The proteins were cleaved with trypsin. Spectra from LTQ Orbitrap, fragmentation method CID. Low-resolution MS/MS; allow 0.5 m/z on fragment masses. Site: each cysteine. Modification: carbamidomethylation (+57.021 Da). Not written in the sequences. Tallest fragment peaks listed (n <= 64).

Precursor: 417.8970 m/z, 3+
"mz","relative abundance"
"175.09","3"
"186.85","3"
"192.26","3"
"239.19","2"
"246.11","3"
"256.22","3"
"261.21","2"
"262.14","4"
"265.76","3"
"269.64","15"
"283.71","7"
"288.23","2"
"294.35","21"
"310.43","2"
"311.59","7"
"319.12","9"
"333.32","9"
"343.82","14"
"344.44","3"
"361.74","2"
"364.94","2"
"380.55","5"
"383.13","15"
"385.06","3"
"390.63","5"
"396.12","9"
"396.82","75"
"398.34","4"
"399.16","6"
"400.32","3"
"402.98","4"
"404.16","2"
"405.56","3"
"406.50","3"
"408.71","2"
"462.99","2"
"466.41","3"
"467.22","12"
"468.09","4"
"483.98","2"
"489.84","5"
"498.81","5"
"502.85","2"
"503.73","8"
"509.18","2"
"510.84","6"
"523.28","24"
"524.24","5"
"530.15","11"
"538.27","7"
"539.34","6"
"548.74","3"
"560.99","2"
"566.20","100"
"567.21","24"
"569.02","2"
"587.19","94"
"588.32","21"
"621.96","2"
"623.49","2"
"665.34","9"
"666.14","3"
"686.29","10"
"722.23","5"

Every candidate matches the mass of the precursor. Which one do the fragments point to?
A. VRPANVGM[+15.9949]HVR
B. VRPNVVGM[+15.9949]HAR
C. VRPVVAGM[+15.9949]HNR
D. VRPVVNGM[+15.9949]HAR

Answer: B

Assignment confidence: near certain
Peak annotations:
- b5, 566.20
- y5, 587.19
- b5 M+1, 567.21
- y5++, 294.35
- y5 M+1, 588.32
- y3, 383.13
- y6++, 343.82
- b4, 467.22
- y4, 530.15
- y6, 686.29
- b6++, 333.32
- b6, 665.34
- b9++, 503.73
- b4 M+1, 468.09
- y2, 246.11
- y1, 175.09